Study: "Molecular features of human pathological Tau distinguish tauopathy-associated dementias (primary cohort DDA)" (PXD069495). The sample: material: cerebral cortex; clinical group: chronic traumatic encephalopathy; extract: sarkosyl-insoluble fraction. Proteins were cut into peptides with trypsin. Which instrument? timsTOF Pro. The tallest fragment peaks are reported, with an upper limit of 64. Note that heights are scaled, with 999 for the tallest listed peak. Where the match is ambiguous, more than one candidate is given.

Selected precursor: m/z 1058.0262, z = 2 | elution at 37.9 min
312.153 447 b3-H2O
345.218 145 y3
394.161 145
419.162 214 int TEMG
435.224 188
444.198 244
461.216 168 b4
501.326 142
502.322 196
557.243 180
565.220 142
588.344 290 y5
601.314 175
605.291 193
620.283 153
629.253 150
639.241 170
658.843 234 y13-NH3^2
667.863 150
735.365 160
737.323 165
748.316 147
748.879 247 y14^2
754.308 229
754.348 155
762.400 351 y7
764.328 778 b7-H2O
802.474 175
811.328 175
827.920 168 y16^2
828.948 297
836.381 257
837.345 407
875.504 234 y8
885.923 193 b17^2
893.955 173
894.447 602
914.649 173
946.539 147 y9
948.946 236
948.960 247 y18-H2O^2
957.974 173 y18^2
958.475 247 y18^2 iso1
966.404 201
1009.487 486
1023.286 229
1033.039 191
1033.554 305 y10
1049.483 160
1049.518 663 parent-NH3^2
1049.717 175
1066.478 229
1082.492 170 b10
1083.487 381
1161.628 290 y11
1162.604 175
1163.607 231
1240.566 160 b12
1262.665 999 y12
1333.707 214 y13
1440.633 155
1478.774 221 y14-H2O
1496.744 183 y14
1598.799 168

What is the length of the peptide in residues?
Length: 20 residues.

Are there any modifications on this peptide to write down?
No, nothing to report.

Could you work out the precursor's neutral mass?
2114.038 Da, obtained as 2 × (m/z − 1.00728).

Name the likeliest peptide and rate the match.
VTEMGTYATQSALSSSRPTK
Estimated confidence: firm

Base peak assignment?
Identity of m/z 1262.665: y12 - the last 12 residues (TQSALSSSRPTK), charge 1+.

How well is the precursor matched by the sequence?
Error +3.1 ppm vs. calculated m/z 1058.0230.

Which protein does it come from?
Coatomer subunit beta (COPB1, P53618), residues 515 to 534.